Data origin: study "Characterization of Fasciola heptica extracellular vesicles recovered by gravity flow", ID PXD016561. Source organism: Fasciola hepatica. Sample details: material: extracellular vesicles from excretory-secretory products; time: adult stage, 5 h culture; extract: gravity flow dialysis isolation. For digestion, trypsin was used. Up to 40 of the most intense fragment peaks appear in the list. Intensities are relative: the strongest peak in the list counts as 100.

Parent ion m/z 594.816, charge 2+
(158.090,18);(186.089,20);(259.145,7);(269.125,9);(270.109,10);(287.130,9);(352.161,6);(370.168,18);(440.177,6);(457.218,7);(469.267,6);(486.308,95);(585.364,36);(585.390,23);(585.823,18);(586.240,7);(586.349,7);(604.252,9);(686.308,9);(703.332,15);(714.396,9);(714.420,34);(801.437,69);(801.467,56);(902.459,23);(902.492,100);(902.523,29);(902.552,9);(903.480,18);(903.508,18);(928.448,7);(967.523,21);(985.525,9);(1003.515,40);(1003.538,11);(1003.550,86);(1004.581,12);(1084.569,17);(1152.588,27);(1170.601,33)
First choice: NATTSEVPTIR 99%
Mods: none; Calculated mass: 1187.6146 Da; Cleavages seen: 6 of 10; Source protein: MHD domain-containing protein (D915_007722, A0A4E0R592); Protein positions: 397-407; Taxon: Fasciola hepatica; Residues the ladder does not order: N1-A2, P8-R11
Peak assignments:
| m/z | ion |
|---|---|
| 902.492 | y8 |
| 486.308 | y4 |
| 801.437 | y7 |
| 585.364 | y5 |
| 714.420 | y6 |
| 186.089 | b2 |
| 158.090 | a2 |
| 370.168 | b4-H2O |
| 703.332 | b7 |
| 1003.538 | y9 |
| 270.109 | b3-NH3 |
| 287.130 | b3 |
| 604.252 | b6 |
| 686.308 | b7-NH3 |
| 985.525 | y9-H2O |
| 269.125 | b3-H2O |
| 259.145 | a3 |
| 586.240 | b6-H2O |